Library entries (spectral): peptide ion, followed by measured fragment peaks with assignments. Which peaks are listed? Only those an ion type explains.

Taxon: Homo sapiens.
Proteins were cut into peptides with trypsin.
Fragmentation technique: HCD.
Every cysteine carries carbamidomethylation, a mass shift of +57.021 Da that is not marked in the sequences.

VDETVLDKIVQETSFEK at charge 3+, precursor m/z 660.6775
101.072 | 13 (Q immonium)
102.055 | 20 (E immonium)
120.081 | 33 (F immonium)
129.102 | 85 (y1-H2O)
130.086 | 19 (y1-NH3)
147.113 | 41 (y1)
173.129 | 52 (internal TV-CO)
187.108 | 61 (a2)
201.124 | 32 (internal TV)
213.087 | 19 (internal ET-H2O)
215.103 | 100 (b2)
217.082 | 11 (internal DE-CO)
231.098 | 15 (internal ET)
244.129 | 25 (internal DK)
245.077 | 39 (internal DE)
258.145 | 20 (y2-H2O)
276.156 | 23 (y2)
312.155 | 16 (internal ETV-H2O)
316.150 | 14 (a3)
328.114 | 29 (internal DET-H2O)
330.166 | 10 (internal ETV)
344.145 | 19 (b3)
346.125 | 29 (internal DET)
357.213 | 24 (internal LDK)
423.224 | 22 (y3)
427.183 | 45 (b4-H2O)
429.234 | 9 (internal TVLD)
445.193 | 28 (b4)
456.282 | 11 (internal VLDK)
470.296 | 17 (internal LDKI)
510.256 | 21 (y4)
526.251 | 12 (b5-H2O)
604.830 | 18 (y10²⁺)
611.304 | 32 (y5)
662.342 | 25 (y11²⁺)
718.887 | 30 (y12²⁺)
719.387 | 33 (y12²⁺ isotope)
740.346 | 37 (y6)
768.420 | 27 (y13²⁺)
818.942 | 31 (y14²⁺)
850.391 | 11 (y7-H2O)
851.379 | 26 (y7-NH3)
868.404 | 50 (y7)
883.466 | 27 (y15²⁺)
931.978 | 10 (y16-H2O²⁺)
940.978 | 51 (y16²⁺)
967.473 | 97 (y8)
1013.554 | 17 (b9)
1080.557 | 50 (y9)
1208.655 | 18 (y10)
1323.684 | 23 (y11)
1436.767 | 14 (y12)
Estimated probability: 99%

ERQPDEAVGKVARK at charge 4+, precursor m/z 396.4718
101.071 | 6 (Q immonium)
102.056 | 22 (a1)
129.102 | 100 (y1-H2O)
147.113 | 8 (y1)
268.141 | 32 (b2-H2O)
269.124 | 9 (b2-NH3)
286.152 | 20 (b2)
303.213 | 9 (y2)
329.722 | 33 (y6²⁺)
374.251 | 14 (y3)
379.255 | 28 (y7²⁺)
386.212 | 7 (a3)
390.559 | 8 (y11³⁺)
414.209 | 20 (b3)
414.774 | 24 (y8²⁺)
470.292 | 16 (y9-H2O²⁺)
473.319 | 40 (y4)
479.297 | 15 (y9²⁺)
536.809 | 6 (y10²⁺)
601.413 | 6 (y5)
608.278 | 12 (b5-H2O)
626.287 | 6 (b5)
658.437 | 41 (y6)
757.502 | 8 (y7)
Estimated probability: 99%

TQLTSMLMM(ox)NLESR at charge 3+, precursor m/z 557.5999
158.092 | 8 (y1-NH3)
175.119 | 26 (y1)
212.103 | 8 (b2-H2O)
230.113 | 78 (b2)
262.150 | 48 (y2)
343.198 | 10 (b3)
383.179 | 6 (y6²⁺)
391.193 | 51 (y3)
504.276 | 33 (y4)
618.320 | 100 (y5)
644.300 | 9 (b6-H2O)
662.317 | 13 (b6)
701.356 | 40 (y6-CH4SO)
757.393 | 20 (b7-H2O)
765.356 | 45 (y6)
832.397 | 34 (y7-CH4SO)
896.395 | 30 (y7)
1163.546 | 8 (y10-CH4SO)
Estimated probability: 99%

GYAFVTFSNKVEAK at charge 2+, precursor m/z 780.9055
120.081 | 14 (F immonium)
129.102 | 10 (y1-H2O)
130.086 | 5 (y1-NH3)
136.076 | 12 (Y immonium)
147.113 | 10 (y1)
191.118 | 8 (internal AF-CO)
193.097 | 37 (a2)
200.139 | 3 (y2-H2O)
201.124 | 4 (y2-NH3)
218.150 | 22 (y2)
219.114 | 11 (internal AF)
219.149 | 11 (internal FV-CO)
221.092 | 49 (b2)
247.145 | 6 (internal FV)
292.129 | 89 (b3)
318.182 | 4 (internal AFV)
329.182 | 7 (y3-H2O)
347.192 | 8 (y3)
411.201 | 21 (a4)
439.196 | 22 (b4)
446.260 | 8 (y4)
477.246 | 3 (internal FSNK)
510.272 | 11 (a5)
512.278 | 12 (y9²⁺)
538.267 | 8 (b5)
561.811 | 8 (y10²⁺)
574.355 | 7 (y5)
635.345 | 20 (y11²⁺)
670.865 | 13 (y12²⁺)
688.403 | 7 (y6)
771.901 | 4 (precursor-H2O²⁺)
775.431 | 29 (y7)
905.472 | 6 (y8-NH3)
922.498 | 38 (y8)
1005.534 | 6 (y9-H2O)
1023.546 | 100 (y9)
1104.602 | 4 (y10-H2O)
1122.614 | 43 (y10)
1214.627 | 6 (b11)
1269.685 | 15 (y11)
1340.715 | 5 (y12)
1343.658 | 8 (b12)
1414.709 | 3 (b13)
Estimated probability: 99%

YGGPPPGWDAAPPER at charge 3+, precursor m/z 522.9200
136.076 | 27 (Y immonium)
159.092 | 24 (W immonium)
175.119 | 15 (y1)
187.071 | 3 (internal DA)
212.103 | 5 (internal GGP)
221.092 | 5 (b2)
249.637 | 28 (y4²⁺)
278.114 | 4 (b3)
375.166 | 9 (b4)
384.188 | 5 (y3-NH3)
401.215 | 19 (y3)
444.223 | 6 (a5)
456.188 | 17 (internal PGWD)
472.218 | 18 (b5)
480.255 | 4 (y4-H2O)
481.243 | 12 (y4-NH3)
498.267 | 100 (y4)
527.229 | 16 (internal PGWDA)
553.239 | 11 (internal PPGWD)
569.306 | 30 (y5)
608.280 | 5 (b7-H2O)
626.297 | 14 (b7)
640.342 | 28 (y6)
650.296 | 7 (internal PPPGWD)
755.368 | 22 (y7)
927.400 | 9 (b9)
Estimated probability: 90%